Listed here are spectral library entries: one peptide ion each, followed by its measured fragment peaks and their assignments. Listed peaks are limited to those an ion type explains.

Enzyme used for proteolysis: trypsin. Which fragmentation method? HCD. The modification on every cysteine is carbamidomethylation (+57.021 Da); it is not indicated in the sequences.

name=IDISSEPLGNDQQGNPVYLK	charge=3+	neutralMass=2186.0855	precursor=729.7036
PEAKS
183.149 Th / 163 int. PL-CO
201.123 Th / 243 a2
211.144 Th / 115 int. PL
229.118 Th / 385 b2
260.197 Th / 276 y2
287.098 Th / 76 int. GND
316.150 Th / 108 int. DIS
342.202 Th / 127 b3
360.192 Th / 109 int. PVY
382.208 Th / 87 int. PLGN
423.260 Th / 529 y3
429.235 Th / 120 b4
497.235 Th / 330 int. PLGND
619.381 Th / 758 y5
625.294 Th / 136 int. PLGNDQ
627.299 Th / 147 b6-H2O
645.308 Th / 195 b6
733.424 Th / 163 y6
742.361 Th / 89 b7
763.388 Th / 196 y14-NH3(2+)
771.899 Th / 490 y14(2+)
790.445 Th / 999 y7
901.474 Th / 324 y8-NH3
918.503 Th / 388 y8
1029.535 Th / 190 y9-NH3
1046.562 Th / 152 y9
1161.588 Th / 141 y10
1332.652 Th / 236 y12
Est. probability: 99%